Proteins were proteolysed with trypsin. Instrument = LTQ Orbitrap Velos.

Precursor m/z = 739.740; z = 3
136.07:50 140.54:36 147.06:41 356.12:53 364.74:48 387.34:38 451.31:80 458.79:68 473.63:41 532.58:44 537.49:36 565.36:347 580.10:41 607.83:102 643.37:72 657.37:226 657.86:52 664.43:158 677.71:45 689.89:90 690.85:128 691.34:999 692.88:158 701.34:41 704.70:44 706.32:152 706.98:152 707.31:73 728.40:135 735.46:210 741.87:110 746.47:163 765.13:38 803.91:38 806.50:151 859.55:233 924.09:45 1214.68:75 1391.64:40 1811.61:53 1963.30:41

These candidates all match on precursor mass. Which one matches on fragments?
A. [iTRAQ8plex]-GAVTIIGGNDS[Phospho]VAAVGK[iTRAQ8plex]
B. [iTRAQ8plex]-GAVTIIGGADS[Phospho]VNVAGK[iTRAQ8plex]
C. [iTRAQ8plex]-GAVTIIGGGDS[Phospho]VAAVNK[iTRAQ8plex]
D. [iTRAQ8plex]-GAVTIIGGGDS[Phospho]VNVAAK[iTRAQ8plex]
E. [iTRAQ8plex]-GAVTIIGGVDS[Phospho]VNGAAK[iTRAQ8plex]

C, which is [iTRAQ8plex]-GAVTIIGGGDS[Phospho]VAAVNK[iTRAQ8plex].

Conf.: 99%
Peaks accounted for: y1 = 451.31, y2 = 565.36, y3 = 664.43, y4 = 735.46, y5 = 806.50, b5 = 746.47, b6 = 859.55, b11-H3PO4 = 1214.68